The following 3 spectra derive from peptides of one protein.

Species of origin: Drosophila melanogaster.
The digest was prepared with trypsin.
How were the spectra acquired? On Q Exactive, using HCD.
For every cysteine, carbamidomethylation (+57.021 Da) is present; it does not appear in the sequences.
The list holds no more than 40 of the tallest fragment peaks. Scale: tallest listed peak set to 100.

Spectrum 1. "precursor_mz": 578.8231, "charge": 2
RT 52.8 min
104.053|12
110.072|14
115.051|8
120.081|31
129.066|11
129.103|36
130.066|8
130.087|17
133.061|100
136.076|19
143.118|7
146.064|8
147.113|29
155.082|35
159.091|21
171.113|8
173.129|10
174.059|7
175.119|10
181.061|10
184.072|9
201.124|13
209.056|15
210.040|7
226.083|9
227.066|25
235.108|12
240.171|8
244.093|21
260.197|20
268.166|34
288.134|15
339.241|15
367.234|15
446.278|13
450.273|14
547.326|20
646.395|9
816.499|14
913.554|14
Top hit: DQPGLVTWLK, 99%
Assignments: 147.113 y1, 260.197 y2, 446.278 y3, 547.326 y4, 646.395 y5, 816.499 y7, 913.554 y8, 244.093 b2, 129.103 y1-18, 130.087 y1-17, 226.083 b2-18, 227.066 b2-17, 268.166 internal-PGL, 367.234 internal-PGLV, 159.091 W immonium

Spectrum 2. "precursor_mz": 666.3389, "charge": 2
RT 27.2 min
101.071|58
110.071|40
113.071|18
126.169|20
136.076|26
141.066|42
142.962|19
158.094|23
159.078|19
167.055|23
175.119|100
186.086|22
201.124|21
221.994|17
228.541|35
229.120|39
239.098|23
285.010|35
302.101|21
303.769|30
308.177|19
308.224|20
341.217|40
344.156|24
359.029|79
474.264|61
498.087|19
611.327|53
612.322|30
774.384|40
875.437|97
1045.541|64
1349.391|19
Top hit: GTQGITYHAVER, 99%
Assignments: 175.119 y1, 474.264 y4, 611.327 y5, 774.384 y6, 875.437 y7, 1045.541 y9, 159.078 b2, 344.156 b4, 158.094 y1-17, 141.066 b2-18, 186.086 internal-QG, 201.124 internal-VE-28, 229.120 internal-VE, 101.071 Q immonium, 110.071 H immonium, 136.076 Y immonium

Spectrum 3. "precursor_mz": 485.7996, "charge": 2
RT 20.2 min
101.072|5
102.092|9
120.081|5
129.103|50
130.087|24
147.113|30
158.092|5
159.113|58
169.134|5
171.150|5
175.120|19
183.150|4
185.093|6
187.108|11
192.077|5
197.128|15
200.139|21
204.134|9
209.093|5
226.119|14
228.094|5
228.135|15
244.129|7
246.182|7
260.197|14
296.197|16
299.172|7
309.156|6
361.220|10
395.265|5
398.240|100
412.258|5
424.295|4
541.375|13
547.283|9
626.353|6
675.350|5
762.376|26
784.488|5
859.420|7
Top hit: SVDKPVVVK, 99%
Assignments: 147.113 y1, 246.182 y2, 541.375 y5, 784.488 y7, 187.108 b2, 626.353 b6, 129.103 y1-18, 130.087 y1-17, 159.113 a2, 296.197 internal-PVV, 395.265 internal-PVVV, 424.295 internal-KPVV

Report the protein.
Protein Obscurin (Obsc, A8DYP0).